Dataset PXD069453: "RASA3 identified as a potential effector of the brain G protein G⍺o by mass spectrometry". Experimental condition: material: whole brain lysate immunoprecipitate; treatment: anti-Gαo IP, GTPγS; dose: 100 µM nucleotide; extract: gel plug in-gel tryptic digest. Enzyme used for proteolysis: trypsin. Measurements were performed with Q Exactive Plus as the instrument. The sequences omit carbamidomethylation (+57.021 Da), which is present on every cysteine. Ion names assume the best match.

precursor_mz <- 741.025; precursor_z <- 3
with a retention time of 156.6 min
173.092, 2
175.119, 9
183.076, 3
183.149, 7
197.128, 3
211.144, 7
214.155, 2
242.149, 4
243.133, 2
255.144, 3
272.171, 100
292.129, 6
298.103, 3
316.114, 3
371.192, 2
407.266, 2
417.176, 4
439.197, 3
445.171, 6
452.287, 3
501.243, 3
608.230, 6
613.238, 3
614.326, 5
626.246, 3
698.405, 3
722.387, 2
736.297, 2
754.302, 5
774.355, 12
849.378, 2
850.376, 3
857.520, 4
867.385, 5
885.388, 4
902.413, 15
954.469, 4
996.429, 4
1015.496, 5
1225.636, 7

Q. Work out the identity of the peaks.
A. 173.092 -> a2 | 175.119 -> y1 | 183.076 -> b2-H2O | 183.149 -> internal PL-CO | 211.144 -> internal PL | 214.155 -> internal QI-CO | 242.149 -> internal QI | 243.133 -> internal IE | 255.144 -> y2-NH3 | 272.171 -> y2 | 292.129 -> internal YQ | 298.103 -> b3-H2O | 316.114 -> b3 | 371.192 -> internal QIE | 439.197 -> internal FYQ | 445.171 -> b4-H2O | 452.287 -> internal PLIQ | 501.243 -> y4 | 608.230 -> b5-H2O | 614.326 -> y5 | 626.246 -> b5 | 736.297 -> b6-H2O | 754.302 -> b6 | 774.355 -> y6 | 849.378 -> b7-H2O | 850.376 -> b7-H2O isotope | 867.385 -> b7 | 885.388 -> y7-NH3 | 902.413 -> y7 | 996.429 -> b8 | 1015.496 -> y8 | 1225.636 -> y10

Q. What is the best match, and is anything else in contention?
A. EADFYQIEPLIQCLNDPR, probability 0.99

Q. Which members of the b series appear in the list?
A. b3, b5, b6, b7 and b8.

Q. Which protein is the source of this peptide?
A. BTB/POZ domain-containing protein KCTD6 (Kctd6, Q8BNL5), residues 92 to 109.